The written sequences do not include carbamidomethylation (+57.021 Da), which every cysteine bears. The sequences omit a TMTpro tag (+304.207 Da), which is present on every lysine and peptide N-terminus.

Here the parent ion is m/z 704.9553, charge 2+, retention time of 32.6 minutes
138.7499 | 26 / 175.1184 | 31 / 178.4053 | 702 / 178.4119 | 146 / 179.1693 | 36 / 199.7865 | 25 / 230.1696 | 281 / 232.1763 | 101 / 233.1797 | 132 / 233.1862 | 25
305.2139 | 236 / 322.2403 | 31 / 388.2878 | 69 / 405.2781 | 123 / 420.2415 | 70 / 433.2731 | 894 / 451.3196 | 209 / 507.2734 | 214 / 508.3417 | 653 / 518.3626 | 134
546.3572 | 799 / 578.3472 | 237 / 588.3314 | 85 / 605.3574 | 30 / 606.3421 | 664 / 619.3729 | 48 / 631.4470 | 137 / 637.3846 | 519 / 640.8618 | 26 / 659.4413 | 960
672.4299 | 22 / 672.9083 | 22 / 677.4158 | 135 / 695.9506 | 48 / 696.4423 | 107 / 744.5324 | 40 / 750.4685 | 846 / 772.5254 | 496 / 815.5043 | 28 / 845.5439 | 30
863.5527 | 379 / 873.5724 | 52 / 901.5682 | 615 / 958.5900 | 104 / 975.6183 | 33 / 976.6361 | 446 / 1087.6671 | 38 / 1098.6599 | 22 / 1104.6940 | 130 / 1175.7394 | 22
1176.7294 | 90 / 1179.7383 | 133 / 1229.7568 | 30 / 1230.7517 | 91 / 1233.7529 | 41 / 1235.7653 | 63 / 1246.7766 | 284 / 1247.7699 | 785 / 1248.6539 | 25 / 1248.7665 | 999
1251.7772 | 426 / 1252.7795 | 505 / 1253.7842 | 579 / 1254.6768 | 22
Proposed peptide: QLILEGK
How sure: very high, 99%
Modifications: only the fixed ones
Molecular formula: C52[13C]14H115N11[15N]4O17
Calculated mass: 1407.8946 Da
Share of listed intensity explained: 51%
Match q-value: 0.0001
Protein's organism: Homo sapiens
Observed mass: 1407.896 Da
Order not fixed by the main ion series: none
Matched peaks:
- 451.3196: y1
- 508.3417: y2
- 637.3846: y3
- 750.4685: y4
- 863.5527: y5
- 976.6361: y6
- 433.2731: b1
- 546.3572: b2
- 659.4413: b3
- 772.5254: b4
- 901.5682: b5
- 958.5900: b6
- 619.3729: y3-18
- 845.5439: y5-18
- 405.2781: a1
- 518.3626: a2
- 631.4470: a3
- 744.5324: a4
- 873.5724: a5
- 695.9506: precursor-18^2+
- 696.4423: precursor-17^2+
- 305.2139: cleaved tag

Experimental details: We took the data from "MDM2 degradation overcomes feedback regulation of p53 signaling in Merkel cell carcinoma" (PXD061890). The specimen is from Homo sapiens. Protein digestion was performed with trypsin. Recorded with HCD fragmentation (instrument: Orbitrap Fusion Lumos).